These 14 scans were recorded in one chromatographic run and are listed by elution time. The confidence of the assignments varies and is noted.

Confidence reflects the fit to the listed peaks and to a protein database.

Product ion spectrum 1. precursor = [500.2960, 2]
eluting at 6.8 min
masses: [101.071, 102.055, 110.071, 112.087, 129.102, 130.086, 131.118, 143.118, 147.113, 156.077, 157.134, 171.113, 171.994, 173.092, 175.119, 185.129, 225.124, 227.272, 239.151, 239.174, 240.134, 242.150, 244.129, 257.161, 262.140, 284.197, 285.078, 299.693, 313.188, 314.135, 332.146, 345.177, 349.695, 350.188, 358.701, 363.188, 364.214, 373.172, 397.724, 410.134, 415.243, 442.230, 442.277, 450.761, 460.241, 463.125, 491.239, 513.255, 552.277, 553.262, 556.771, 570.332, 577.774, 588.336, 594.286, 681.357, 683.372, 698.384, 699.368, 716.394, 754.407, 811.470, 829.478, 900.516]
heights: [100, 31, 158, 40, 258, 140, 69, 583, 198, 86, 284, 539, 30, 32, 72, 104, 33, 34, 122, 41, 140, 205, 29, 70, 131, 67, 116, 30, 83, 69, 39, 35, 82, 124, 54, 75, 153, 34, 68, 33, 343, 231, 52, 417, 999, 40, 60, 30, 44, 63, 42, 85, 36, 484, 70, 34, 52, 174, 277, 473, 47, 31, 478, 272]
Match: VAIQKPTDK (prob. 99%)
Molecular formula: C44H78N12O14
Calculated mass: 998.5760 Da
Explained intensity: 79%
Cleavages seen: 8 of 8
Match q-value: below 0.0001
Fragment assignments: 101.07 imm Q, 129.10 y1-H2O, 130.09 y1-NH3, 143.12 a2, 147.11 y1, 157.13 internal AI-CO, 171.11 b2, 185.13 internal AI, 242.15 internal IQ, 244.13 y2-H2O, 257.16 internal QK, 262.14 y2, 284.20 b3, 313.19 internal AIQ, 314.14 internal PTD, 345.18 y3-H2O, 349.70 y6-H2O++, 350.19 y6-NH3++, 358.70 y6++, 363.19 y3, 415.24 y7++, 442.23 y4-H2O, 450.76 y8++, 460.24 y4, 588.34 y5, 698.38 y6-H2O, 699.37 y6-NH3, 716.39 y6, 811.47 y7-H2O, 829.48 y7, 900.52 y8

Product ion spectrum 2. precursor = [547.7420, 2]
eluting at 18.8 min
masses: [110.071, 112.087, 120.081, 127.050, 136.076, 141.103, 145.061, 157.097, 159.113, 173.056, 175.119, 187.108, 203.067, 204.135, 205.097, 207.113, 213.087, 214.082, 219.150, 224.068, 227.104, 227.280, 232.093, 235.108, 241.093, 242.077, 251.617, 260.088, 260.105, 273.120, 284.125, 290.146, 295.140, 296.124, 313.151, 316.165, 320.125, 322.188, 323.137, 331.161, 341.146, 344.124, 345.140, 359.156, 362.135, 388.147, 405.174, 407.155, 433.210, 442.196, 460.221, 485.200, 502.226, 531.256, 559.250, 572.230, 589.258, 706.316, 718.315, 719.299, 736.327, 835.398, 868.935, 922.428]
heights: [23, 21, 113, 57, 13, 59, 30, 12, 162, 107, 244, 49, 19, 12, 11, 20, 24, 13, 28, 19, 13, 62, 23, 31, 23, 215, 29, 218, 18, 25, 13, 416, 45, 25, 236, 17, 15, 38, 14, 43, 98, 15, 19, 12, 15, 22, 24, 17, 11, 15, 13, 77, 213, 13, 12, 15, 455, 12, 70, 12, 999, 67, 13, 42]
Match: GDSVFSPDDR (prob. 99%)
Molecular formula: C45H67N13O19
Calculated mass: 1093.4676 Da
Explained intensity: 80%
Cleavages seen: 8 of 9
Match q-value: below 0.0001
Fragment assignments: 112.09 imm R-NH3, 120.08 imm F, 145.06 a2, 159.11 internal SV-CO, 173.06 b2, 175.12 y1, 187.11 internal SV, 203.07 internal DS, 207.11 internal FS-CO, 213.09 internal PD, 232.09 a3, 235.11 internal FS, 242.08 b3-H2O, 260.09 b3, 273.12 y2-NH3, 290.15 y2, 331.16 a4, 341.15 b4-H2O, 359.16 b4, 388.15 y3-NH3, 405.17 y3, 485.20 y4-NH3, 502.23 y4, 572.23 y5-NH3, 589.26 y5, 718.32 y6-H2O, 719.30 y6-NH3, 736.33 y6, 835.40 y7, 922.43 y8

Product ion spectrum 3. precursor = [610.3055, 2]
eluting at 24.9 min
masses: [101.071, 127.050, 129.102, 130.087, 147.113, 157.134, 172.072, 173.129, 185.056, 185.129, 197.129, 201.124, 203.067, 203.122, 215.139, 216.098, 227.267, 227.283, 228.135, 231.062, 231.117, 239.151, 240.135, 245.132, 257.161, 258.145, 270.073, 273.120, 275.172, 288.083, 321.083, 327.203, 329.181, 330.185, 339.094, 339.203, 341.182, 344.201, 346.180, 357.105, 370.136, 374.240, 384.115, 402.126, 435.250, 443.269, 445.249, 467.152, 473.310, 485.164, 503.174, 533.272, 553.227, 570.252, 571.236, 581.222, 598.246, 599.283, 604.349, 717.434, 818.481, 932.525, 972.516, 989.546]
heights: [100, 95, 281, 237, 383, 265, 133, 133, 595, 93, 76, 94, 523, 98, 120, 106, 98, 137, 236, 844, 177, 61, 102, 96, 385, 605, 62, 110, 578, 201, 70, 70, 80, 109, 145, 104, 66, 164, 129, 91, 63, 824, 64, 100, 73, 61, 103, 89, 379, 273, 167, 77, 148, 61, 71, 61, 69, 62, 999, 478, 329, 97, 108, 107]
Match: DDGNTIMVVQK (prob. 99%)
Molecular formula: C50H86N14O19S
Calculated mass: 1218.5914 Da
Explained intensity: 78%
Cleavages seen: 9 of 10
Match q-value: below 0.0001
Fragment assignments: 101.07 imm Q, 129.10 y1-H2O, 130.09 y1-NH3, 147.11 y1, 172.07 internal GN, 197.13 internal TI-H2O, 203.07 a2, 203.12 internal MV-CO, 215.14 internal TI, 216.10 internal NT, 228.14 internal VQ, 231.06 b2, 231.12 internal MV, 245.13 internal IM, 257.16 y2-H2O, 258.15 y2-NH3, 270.07 b3-H2O, 273.12 internal GNT, 275.17 y2, 288.08 b3, 327.20 internal VVQ, 329.18 internal NTI, 330.19 internal MVV, 344.20 internal IMV, 346.18 internal TIM, 374.24 y3, 384.12 b4-H2O, 402.13 b4, 443.27 internal IMVV, 445.25 internal TIMV, 473.31 y4, 485.16 b5-H2O, 503.17 b5, 598.25 b6-H2O, 604.35 y5, 717.43 y6, 818.48 y7, 932.53 y8, 972.52 y9-NH3, 989.55 y9

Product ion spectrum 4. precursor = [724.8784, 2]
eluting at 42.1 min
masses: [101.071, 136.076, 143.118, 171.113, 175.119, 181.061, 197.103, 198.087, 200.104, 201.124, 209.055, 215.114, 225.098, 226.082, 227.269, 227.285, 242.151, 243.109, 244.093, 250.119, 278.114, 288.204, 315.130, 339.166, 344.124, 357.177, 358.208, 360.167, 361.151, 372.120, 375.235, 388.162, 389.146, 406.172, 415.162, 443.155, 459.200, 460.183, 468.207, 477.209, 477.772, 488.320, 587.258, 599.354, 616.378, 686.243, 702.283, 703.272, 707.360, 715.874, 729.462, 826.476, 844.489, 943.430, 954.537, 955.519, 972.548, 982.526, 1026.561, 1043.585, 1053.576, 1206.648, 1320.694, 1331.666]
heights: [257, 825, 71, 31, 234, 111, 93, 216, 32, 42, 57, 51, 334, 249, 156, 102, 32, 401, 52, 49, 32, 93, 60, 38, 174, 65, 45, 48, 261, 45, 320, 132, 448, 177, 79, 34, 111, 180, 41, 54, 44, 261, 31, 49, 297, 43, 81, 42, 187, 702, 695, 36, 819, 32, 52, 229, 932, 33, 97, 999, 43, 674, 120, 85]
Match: QNYAQDLQLSIR (prob. 99%)
Molecular formula: C62H101N19O21
Calculated mass: 1447.7419 Da
Explained intensity: 84%
Cleavages seen: 11 of 11
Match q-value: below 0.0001
Fragment assignments: 101.07 a1, 136.08 imm Y, 175.12 y1, 200.10 internal AQ, 201.12 internal LS, 215.11 a2, 225.10 b2-H2O, 226.08 b2-NH3, 242.15 internal LQ, 243.11 b2, 244.09 internal QD, 250.12 internal NY-CO, 278.11 internal NY, 288.20 y2, 315.13 internal AQD, 357.18 internal QDL, 358.21 y3-NH3, 375.24 y3, 388.16 b3-H2O, 389.15 b3-NH3, 406.17 b3, 459.20 b4-H2O, 460.18 b4-NH3, 477.21 b4, 477.77 y8-H2O++, 488.32 y4, 587.26 b5-H2O, 599.35 y5-NH3, 616.38 y5, 702.28 b6-H2O, 703.27 b6-NH3, 715.87 prec-H2O++, 729.46 y6, 826.48 y7-H2O, 844.49 y7, 943.43 b8-H2O, 954.54 y8-H2O, 955.52 y8-NH3, 972.55 y8, 1026.56 y9-NH3, 1043.59 y9, 1206.65 y10, 1320.69 y11

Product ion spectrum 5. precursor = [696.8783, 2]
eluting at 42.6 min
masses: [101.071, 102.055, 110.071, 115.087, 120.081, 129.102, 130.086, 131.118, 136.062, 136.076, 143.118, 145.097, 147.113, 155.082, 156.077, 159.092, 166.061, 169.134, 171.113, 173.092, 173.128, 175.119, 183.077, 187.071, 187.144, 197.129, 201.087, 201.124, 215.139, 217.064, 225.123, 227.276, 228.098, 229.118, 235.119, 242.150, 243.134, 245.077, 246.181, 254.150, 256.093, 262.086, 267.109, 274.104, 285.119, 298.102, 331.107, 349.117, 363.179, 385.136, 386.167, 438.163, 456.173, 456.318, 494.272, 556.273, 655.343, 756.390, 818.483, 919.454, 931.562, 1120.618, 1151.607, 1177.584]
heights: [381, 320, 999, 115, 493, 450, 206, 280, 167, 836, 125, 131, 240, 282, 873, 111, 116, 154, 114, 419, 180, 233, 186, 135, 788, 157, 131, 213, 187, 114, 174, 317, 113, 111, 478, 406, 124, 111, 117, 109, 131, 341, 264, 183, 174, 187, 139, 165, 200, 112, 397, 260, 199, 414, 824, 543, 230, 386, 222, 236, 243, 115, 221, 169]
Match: M[+15.9949]NSLIAQYPLVK (prob. 90%)
Molecular formula: C63H105N15O18S
Calculated mass: 1391.7483 Da
Explained intensity: 22%
Cleavages seen: 7 of 11
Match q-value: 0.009
Fragment assignments: 101.07 imm Q, 129.10 y1-H2O, 130.09 y1-NH3, 136.08 imm Y, 147.11 y1, 246.18 y2, 262.09 b2, 285.12 b3-CH4SO, 331.11 b3-H2O, 349.12 b3, 456.32 y4, 818.48 y7, 931.56 y8

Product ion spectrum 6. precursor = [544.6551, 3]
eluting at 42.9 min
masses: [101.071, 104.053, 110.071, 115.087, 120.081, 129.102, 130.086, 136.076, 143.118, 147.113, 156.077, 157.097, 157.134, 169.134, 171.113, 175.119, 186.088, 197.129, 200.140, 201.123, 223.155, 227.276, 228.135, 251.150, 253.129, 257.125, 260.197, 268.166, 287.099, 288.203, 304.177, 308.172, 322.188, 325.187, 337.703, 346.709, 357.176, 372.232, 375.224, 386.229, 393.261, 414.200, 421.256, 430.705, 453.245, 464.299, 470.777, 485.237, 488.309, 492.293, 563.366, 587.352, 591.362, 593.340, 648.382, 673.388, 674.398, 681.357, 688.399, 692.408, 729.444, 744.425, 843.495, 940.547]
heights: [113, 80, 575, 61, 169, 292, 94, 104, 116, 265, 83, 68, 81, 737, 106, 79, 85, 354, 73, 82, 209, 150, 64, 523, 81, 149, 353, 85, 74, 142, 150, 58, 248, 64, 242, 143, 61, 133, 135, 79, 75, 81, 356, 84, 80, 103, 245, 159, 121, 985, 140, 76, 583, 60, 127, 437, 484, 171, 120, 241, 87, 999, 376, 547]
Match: HLAVAVTPVAGQLDLK (prob. 99%)
Molecular formula: C74H126N20O21
Calculated mass: 1630.9406 Da
Explained intensity: 83%
Cleavages seen: 13 of 15
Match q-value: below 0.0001
Fragment assignments: 101.07 imm Q, 110.07 imm H, 129.10 y1-H2O, 130.09 y1-NH3, 143.12 internal AV-CO, 147.11 y1, 169.13 internal PV-CO, 171.11 internal AV, 186.09 internal GQ, 197.13 internal PV, 201.12 internal VT, 223.16 a2, 228.14 internal VAG, 251.15 b2, 257.13 internal AGQ, 260.20 y2, 268.17 internal PVA, 304.18 b3-H2O, 322.19 b3, 325.19 internal PVAG, 337.70 b7-H2O++, 346.71 b7++, 357.18 internal QLD, 375.22 y3, 386.23 b8-H2O++, 393.26 a4, 414.20 internal GQLD, 421.26 b4, 453.25 internal PVAGQ, 464.30 a5, 470.78 y9++, 488.31 y4, 492.29 b5, 563.37 a6, 591.36 b6, 673.39 y6, 674.40 b7-H2O, 692.41 b7, 744.43 y7, 843.50 y8, 940.55 y9

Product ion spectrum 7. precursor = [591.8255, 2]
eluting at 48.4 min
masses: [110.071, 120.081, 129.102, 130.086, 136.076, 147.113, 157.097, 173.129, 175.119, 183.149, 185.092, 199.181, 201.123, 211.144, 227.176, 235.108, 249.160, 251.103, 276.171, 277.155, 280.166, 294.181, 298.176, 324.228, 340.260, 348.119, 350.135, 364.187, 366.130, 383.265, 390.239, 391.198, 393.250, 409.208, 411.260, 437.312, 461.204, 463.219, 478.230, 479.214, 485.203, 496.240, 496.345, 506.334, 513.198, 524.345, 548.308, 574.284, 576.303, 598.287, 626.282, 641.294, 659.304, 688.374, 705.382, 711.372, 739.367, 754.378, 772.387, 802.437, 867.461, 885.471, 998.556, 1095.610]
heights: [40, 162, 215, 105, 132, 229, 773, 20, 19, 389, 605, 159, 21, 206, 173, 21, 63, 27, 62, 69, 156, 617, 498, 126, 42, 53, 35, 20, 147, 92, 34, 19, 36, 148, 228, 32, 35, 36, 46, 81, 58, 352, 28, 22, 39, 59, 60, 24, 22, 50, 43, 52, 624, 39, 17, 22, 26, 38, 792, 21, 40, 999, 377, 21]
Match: SPILLYSDFK (prob. 99%)
Molecular formula: C57H87N11O16
Calculated mass: 1181.6332 Da
Explained intensity: 94%
Cleavages seen: 9 of 9
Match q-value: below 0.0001
Fragment assignments: 120.08 imm F, 129.10 y1-H2O, 130.09 y1-NH3, 136.08 imm Y, 147.11 y1, 157.10 a2, 183.15 internal PI-CO, 185.09 b2, 199.18 internal IL-CO, 211.14 internal PI, 227.18 internal IL, 251.10 internal YS, 276.17 y2-H2O, 277.16 y2-NH3, 280.17 b3-H2O, 294.18 y2, 298.18 b3, 324.23 internal PIL, 340.26 internal ILL, 348.12 internal YSD-H2O, 350.14 internal SDF, 364.19 internal LYS, 366.13 internal YSD, 383.27 a4, 390.24 internal LLY, 391.20 y3-H2O, 393.25 b4-H2O, 409.21 y3, 411.26 b4, 437.31 internal PILL, 478.23 y4-H2O, 479.21 y4-NH3, 496.24 y4, 506.33 b5-H2O, 513.20 internal YSDF, 524.35 b5, 548.31 y9++, 641.29 y5-H2O, 659.30 y5, 754.38 y6-H2O, 772.39 y6, 867.46 y7-H2O, 885.47 y7, 998.56 y8, 1095.61 y9

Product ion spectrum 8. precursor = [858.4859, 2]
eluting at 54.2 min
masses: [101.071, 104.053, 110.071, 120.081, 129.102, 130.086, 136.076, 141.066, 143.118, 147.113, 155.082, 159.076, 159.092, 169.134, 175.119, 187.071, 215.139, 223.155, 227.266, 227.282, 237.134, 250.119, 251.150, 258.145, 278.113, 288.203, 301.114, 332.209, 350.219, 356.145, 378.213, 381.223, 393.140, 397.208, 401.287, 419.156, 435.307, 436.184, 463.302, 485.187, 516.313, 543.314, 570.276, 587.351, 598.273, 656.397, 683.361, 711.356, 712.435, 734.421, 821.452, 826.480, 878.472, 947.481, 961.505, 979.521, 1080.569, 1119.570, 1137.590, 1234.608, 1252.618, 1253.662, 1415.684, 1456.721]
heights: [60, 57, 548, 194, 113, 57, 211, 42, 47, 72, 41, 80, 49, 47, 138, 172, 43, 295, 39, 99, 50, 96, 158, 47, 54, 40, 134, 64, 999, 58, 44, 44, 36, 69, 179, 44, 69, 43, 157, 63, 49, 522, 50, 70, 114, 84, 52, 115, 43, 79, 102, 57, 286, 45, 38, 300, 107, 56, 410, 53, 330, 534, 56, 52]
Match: LVHIPEEELLPGLEK (prob. 90%)
Molecular formula: C79H130N18O24
Calculated mass: 1714.9505 Da
Explained intensity: 44%
Cleavages seen: 6 of 14
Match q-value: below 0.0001
Fragment assignments: 110.07 imm H, 129.10 y1-H2O, 130.09 y1-NH3, 147.11 y1, 258.15 y2-H2O, 332.21 b3-H2O, 350.22 b3, 356.15 internal PEE, 397.21 internal PGLE, 435.31 a4, 463.30 b4, 485.19 internal PEEE, 543.31 y5, 598.27 internal PEEEL, 656.40 y6, 711.36 internal PEEELL, 947.48 b8, 1253.66 y11
Further peaks fit a co-eluting peptide: GENYDGTTGSFADLLR, 2+, precursor 858.40. Ions: 175.12 y1, 187.07 b2, 288.20 y2, 301.11 b3, 401.29 y3, 516.31 y4, 587.35 y5, 734.42 y6, 821.45 y7, 878.47 y8, 979.52 y9, 1080.57 y10, 1137.59 y11, 1252.62 y12, 1415.68 y13

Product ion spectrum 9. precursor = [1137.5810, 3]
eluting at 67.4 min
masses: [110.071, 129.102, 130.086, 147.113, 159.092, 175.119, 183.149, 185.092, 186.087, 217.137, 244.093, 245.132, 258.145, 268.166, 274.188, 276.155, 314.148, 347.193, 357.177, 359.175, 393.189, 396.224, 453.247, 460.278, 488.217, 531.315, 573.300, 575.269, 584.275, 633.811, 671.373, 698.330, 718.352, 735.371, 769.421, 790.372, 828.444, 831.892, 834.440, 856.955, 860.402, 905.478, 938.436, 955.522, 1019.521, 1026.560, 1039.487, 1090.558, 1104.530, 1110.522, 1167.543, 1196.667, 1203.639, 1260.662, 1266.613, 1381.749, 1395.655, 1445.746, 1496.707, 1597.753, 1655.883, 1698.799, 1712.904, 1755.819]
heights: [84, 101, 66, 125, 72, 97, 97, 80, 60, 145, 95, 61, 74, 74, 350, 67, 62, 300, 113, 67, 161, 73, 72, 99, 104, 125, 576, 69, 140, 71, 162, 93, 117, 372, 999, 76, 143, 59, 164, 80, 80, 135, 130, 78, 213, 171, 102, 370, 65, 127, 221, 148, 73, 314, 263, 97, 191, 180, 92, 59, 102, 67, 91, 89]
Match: TPGHPEVGYTAGVETTTGPLGQGIANAVGM[+15.9949]AIAEK (prob. 90%)
Molecular formula: C147H236N40O51S
Calculated mass: 3409.6824 Da
Explained intensity: 69%
Cleavages seen: 25 of 34
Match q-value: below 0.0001
Fragment assignments: 110.07 imm H, 129.10 y1-H2O, 130.09 y1-NH3, 147.11 y1, 186.09 internal GQ, 258.15 y2-H2O, 268.17 internal GPL, 276.16 y2, 347.19 y3, 357.18 internal AGVE, 393.19 b4, 396.22 internal PLGQ, 453.25 y9++, 460.28 y4, 531.32 y5, 575.27 b12-H2O++, 584.28 b12++, 633.81 b13++, 671.37 y7-CH4SO, 698.33 b14++, 718.35 b7, 735.37 y7, 790.37 b16-H2O++, 828.44 y17++, 834.44 y8, 856.96 y18++, 905.48 y9, 938.44 b9, 955.52 y10-CH4SO, 1019.52 y10, 1026.56 y11-CH4SO, 1039.49 b10, 1090.56 y11, 1104.53 b23++, 1110.52 b11, 1167.54 b12, 1196.67 y13-CH4SO, 1203.64 y12, 1260.66 y13, 1266.61 b13, 1381.75 y15-CH4SO, 1395.66 b14, 1445.75 y15, 1496.71 b15, 1597.75 b16, 1655.88 y17, 1698.80 b17, 1712.90 y18, 1755.82 b18

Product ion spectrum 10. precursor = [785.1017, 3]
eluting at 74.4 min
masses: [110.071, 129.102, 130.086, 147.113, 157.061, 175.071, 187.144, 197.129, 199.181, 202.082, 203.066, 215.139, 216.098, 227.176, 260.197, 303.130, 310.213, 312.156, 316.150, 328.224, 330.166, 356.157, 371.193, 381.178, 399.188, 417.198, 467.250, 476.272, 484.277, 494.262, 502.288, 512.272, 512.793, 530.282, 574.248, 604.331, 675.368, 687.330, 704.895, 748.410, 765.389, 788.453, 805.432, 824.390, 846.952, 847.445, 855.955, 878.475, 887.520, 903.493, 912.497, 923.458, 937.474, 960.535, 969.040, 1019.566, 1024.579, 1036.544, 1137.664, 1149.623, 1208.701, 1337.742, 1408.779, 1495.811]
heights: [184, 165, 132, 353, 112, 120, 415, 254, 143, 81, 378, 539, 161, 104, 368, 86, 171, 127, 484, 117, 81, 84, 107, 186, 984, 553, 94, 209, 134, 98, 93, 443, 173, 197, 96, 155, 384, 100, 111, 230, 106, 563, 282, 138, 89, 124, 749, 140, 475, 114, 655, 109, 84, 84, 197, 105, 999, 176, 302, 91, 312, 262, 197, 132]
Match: SDLTLLTNSAEAIHVLAQSEIK (prob. 90%)
Molecular formula: C102H173N27O36
Calculated mass: 2352.2537 Da
Explained intensity: 88%
Cleavages seen: 19 of 21
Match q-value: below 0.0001
Fragment assignments: 110.07 imm H, 129.10 y1-H2O, 130.09 y1-NH3, 147.11 y1, 175.07 a2, 187.14 internal LT-CO, 197.13 internal LT-H2O, 199.18 internal LL-CO, 202.08 internal NS, 203.07 b2, 215.14 internal LT, 216.10 internal TN, 227.18 internal LL, 260.20 y2, 303.13 internal TNS, 310.21 internal LTL-H2O, 312.16 internal DLT-H2O, 316.15 b3, 328.22 internal LTL, 330.17 internal DLT, 399.19 b4-H2O, 417.20 b4, 476.27 y4, 502.29 a5, 512.27 b5-H2O, 512.79 y9++, 530.28 b5, 604.33 y5, 675.37 y6, 704.90 y13++, 748.41 y14++, 788.45 y7, 805.43 y15++, 846.95 y16-H2O++, 847.45 y16-NH3++, 855.96 y16++, 887.52 y8, 903.49 y17-H2O++, 912.50 y17++, 960.54 y18-NH3++, 969.04 y18++, 1019.57 y19++, 1024.58 y9, 1137.66 y10, 1208.70 y11, 1337.74 y12, 1408.78 y13, 1495.81 y14

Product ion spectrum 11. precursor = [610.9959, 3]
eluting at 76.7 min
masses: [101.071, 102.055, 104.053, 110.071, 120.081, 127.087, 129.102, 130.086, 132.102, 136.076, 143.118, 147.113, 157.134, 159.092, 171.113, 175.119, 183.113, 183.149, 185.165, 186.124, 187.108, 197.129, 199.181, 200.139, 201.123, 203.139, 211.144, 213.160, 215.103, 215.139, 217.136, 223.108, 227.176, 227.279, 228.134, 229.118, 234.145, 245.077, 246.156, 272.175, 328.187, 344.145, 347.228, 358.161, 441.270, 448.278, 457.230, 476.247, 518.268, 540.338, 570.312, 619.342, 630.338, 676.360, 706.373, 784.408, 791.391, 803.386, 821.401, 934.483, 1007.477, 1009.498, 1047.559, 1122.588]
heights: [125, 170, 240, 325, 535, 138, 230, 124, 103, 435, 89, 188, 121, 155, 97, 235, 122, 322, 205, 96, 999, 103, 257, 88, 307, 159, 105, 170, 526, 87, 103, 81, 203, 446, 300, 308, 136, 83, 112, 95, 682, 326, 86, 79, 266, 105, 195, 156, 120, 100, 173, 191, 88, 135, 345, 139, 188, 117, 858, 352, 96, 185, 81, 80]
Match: DVLIVEDIIDSGNTLSK (prob. 99%)
Molecular formula: C79H135N19O30
Calculated mass: 1829.9622 Da
Explained intensity: 45%
Cleavages seen: 13 of 16
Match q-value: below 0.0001
Fragment assignments: 102.06 imm E, 129.10 y1-H2O, 130.09 y1-NH3, 147.11 y1, 187.11 a2, 215.10 b2, 234.15 y2, 328.19 b3, 344.15 internal VED, 347.23 y3, 358.16 internal EDI, 441.27 b4, 448.28 y4, 457.23 internal IVED, 540.34 b5, 619.34 y6, 706.37 y7, 784.41 b7, 803.39 y8-H2O, 821.40 y8, 934.48 y9, 1047.56 y10

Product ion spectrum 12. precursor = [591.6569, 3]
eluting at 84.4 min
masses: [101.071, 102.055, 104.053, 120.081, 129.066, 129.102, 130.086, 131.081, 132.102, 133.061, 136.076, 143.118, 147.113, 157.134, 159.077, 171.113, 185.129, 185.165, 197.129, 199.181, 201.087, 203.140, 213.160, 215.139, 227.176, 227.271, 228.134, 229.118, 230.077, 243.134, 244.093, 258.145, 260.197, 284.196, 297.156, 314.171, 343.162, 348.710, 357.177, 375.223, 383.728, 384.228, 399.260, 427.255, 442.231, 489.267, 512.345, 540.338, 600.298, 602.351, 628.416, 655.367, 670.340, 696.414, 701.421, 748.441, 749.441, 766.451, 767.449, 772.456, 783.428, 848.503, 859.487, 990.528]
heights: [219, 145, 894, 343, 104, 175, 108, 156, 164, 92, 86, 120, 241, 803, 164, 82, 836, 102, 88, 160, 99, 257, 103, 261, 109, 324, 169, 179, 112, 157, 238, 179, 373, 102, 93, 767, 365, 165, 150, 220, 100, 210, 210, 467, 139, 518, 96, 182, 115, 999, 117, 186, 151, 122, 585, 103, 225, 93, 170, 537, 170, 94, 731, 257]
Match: LAEILDQMSAVLNDLK (prob. 99%)
Molecular formula: C77H133N19O26S
Calculated mass: 1771.9390 Da
Explained intensity: 80%
Cleavages seen: 14 of 15
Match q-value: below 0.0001
Fragment assignments: 101.07 imm Q, 102.06 imm E, 104.05 imm M, 129.10 y1-H2O, 130.09 y1-NH3, 131.08 internal SA-CO, 143.12 internal AV-CO, 147.11 y1, 157.13 a2, 159.08 internal SA, 171.11 internal AV, 185.13 b2, 185.17 internal VL-CO, 199.18 internal IL-CO, 201.09 internal AE, 213.16 internal VL, 215.14 internal EI-CO, 227.18 internal IL, 228.13 internal LN, 229.12 internal LD, 230.08 internal ND, 243.13 internal EI, 244.09 internal DQ, 258.15 internal SAV, 260.20 y2, 284.20 internal AVL, 314.17 b3, 343.16 internal LND, 357.18 internal LDQ, 375.22 y3, 399.26 a4, 427.26 b4, 442.23 internal VLND, 489.27 y4, 512.35 a5, 540.34 b5, 602.35 y5, 655.37 b6, 701.42 y6, 772.46 y7, 783.43 b7, 859.49 y8, 990.53 y9

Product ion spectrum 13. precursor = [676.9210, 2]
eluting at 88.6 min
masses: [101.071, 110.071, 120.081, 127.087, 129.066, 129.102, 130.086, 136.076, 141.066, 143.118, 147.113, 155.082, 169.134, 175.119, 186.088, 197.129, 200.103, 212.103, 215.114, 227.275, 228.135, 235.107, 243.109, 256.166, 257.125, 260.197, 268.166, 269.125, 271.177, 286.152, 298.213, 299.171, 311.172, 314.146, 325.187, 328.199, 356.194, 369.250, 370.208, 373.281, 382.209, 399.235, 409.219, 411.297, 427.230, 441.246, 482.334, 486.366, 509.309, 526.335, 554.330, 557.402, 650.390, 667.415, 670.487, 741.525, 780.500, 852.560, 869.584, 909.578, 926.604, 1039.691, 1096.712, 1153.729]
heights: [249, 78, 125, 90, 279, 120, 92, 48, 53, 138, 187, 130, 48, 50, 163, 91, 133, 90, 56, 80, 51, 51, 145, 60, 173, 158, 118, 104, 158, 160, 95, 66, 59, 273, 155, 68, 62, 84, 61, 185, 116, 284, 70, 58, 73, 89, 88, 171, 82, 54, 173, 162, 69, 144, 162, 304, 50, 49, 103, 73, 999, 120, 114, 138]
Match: VRQLADSPLLIK (prob. 55%); else QAVVNQARILLK (prob. 10%); else anything else (prob. 35%)
Fragment assignments for the leading candidate: 101.07 imm Q, 129.10 y1-H2O, 130.09 y1-NH3, 147.11 y1, 260.20 y2, 373.28 y3, 486.37 y4

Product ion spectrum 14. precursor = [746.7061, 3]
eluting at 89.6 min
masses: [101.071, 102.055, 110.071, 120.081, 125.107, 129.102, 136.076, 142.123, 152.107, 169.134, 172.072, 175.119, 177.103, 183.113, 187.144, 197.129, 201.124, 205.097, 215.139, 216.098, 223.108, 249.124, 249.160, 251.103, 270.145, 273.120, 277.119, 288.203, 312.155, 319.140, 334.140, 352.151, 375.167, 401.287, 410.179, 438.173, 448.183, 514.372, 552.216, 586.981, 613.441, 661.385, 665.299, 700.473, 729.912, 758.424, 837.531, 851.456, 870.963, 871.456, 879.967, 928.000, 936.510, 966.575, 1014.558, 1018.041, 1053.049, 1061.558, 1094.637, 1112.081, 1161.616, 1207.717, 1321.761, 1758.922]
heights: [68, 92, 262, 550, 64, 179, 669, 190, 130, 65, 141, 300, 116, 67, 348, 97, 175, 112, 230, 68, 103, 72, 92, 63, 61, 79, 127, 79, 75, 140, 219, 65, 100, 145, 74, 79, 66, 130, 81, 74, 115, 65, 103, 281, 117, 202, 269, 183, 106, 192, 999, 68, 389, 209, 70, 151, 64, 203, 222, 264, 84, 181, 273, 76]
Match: APELMIDGEMHGDAALVEAIR (prob. 60%); else anything else (prob. 40%)
Fragment assignments: 102.06 imm E, 110.07 imm H, 175.12 y1, 270.15 a3, 288.20 y2, 1014.56 y10

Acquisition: Digestion of the proteins employed trypsin. The peptide ions were fragmented by HCD.